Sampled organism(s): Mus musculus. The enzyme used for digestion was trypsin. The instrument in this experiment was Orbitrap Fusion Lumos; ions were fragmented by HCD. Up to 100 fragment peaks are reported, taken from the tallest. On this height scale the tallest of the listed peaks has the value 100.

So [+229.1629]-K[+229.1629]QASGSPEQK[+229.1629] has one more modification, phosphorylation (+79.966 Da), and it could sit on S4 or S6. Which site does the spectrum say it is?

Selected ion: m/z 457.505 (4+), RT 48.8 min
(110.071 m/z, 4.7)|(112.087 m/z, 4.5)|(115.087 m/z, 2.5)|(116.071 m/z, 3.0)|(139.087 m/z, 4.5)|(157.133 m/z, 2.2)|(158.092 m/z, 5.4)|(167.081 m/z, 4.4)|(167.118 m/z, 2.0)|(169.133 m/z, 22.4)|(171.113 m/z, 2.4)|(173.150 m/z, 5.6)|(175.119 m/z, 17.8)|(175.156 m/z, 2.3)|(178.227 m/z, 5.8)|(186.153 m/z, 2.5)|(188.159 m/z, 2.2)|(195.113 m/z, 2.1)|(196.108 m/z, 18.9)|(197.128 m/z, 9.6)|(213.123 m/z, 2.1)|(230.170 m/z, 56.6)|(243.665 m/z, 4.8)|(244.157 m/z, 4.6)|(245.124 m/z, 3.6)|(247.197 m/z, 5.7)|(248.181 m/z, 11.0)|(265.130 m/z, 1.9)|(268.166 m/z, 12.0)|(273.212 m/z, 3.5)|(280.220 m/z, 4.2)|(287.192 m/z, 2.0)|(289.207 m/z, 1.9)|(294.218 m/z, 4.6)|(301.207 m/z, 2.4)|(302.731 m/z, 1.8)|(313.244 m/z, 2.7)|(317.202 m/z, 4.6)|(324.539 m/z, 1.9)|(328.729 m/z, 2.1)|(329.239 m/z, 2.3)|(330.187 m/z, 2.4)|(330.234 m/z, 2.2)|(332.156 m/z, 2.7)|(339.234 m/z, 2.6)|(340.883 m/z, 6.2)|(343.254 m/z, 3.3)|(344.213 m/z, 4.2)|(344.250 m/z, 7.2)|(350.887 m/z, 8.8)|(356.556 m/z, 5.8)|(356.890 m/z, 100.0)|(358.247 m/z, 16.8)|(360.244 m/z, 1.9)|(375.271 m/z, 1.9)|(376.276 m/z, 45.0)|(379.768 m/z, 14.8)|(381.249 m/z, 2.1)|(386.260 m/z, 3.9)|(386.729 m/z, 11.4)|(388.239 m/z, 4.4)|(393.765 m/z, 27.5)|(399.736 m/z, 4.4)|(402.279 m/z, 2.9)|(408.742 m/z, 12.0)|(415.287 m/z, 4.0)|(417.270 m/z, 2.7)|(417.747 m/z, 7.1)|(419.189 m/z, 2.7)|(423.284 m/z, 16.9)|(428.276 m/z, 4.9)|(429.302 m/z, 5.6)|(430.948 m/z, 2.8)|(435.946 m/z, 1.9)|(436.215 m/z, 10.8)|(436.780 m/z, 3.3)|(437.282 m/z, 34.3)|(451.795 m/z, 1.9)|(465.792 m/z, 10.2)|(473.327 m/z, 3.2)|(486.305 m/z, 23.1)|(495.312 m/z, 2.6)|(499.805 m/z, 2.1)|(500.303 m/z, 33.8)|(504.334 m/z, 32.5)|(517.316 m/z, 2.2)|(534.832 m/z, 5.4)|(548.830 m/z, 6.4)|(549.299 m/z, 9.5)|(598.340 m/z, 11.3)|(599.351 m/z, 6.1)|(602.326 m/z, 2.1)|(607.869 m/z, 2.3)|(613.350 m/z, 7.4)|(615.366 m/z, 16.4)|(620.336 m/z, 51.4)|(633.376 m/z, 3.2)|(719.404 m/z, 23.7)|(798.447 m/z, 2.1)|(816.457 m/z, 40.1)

The assignment to S6 agrees with b4²⁺ at 437.282 and b5²⁺ at 465.792, while the assignment to S4 does not. It is on S6, making the peptide [+229.1629]-K[+229.1629]QASGS[+79.9663]PEQK[+229.1629].

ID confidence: high
Ions assigned: 230.170: intact tag | 244.157: y2-NH3²⁺ | 294.218: b1²⁺ | 358.247: b2²⁺ | 376.276: y1 | 393.765: b3²⁺ | 428.276: b4-H2O²⁺ | 437.282: b4²⁺ | 465.792: b5²⁺ | 500.303: b6-H3PO4²⁺ | 504.334: y2 | 548.830: b7-H3PO4²⁺ | 613.350: b8-H3PO4²⁺ | 615.366: y3-H2O | 633.376: y3